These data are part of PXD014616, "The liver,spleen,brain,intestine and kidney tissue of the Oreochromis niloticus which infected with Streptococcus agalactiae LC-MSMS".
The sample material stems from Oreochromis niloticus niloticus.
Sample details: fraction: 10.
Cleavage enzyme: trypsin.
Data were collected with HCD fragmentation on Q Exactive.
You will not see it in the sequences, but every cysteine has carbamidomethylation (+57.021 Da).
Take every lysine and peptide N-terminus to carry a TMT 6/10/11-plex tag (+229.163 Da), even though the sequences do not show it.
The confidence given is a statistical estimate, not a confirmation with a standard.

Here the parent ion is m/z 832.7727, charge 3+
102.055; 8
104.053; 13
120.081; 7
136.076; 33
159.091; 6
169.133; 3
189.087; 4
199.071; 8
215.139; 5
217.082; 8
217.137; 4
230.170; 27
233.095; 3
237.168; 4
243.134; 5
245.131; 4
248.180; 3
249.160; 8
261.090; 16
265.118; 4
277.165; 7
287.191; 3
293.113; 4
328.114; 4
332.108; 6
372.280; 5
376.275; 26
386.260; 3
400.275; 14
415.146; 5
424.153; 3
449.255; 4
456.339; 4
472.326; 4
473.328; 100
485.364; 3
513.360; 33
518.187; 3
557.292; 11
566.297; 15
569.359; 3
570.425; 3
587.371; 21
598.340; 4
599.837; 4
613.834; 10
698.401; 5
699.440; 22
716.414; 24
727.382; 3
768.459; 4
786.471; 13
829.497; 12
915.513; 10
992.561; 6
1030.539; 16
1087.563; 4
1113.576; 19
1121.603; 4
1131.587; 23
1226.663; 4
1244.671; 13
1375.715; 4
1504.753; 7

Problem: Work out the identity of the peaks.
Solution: 376.28 y1 +K; 473.33 y2 +P; 237.17 y2^2+; 587.37 y3 +N; 716.41 y4 +E; 829.50 y5 +L; 992.56 y6 +Y; 1121.60 y7 +E; 287.19 b1 +G; 400.28 b2 +I; 513.36 b3 +I; 699.44 b4 +W; 786.47 b5 +S; 915.51 b6 +E; 1030.54 b7 +D; 1131.59 b8 +T; 1244.67 b9 +L; 1375.72 b10 +M; 1504.75 b11 +E; 569.36 y3-H2O; 698.40 y4-H2O; 768.46 b5-H2O; 1113.58 b8-H2O; 1226.66 b9-H2O; 372.28 a2; 485.36 a3; 189.09 int(SE-CO); 199.07 int(SE-H2O); 215.14 int(TL); 217.08 int(SE); 217.14 int(LM-CO); 233.10 int(ME-CO); 243.13 int(LE); 245.13 int(LM); 261.09 int(ME); 265.12 int(EY-CO); 293.11 int(EY); 332.11 int(SED); 424.15 int(MEY); 518.19 int(WSED); 102.06 immonium E; 104.05 immonium M; 136.08 immonium Y; 159.09 immonium W; 230.17 whole tag

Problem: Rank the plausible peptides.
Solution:
- GIIWSEDTLMEYLENPK (near certain, 99%)

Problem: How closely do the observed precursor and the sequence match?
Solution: The theoretical value, m/z 832.7747, yields a relative error of -2.4 ppm.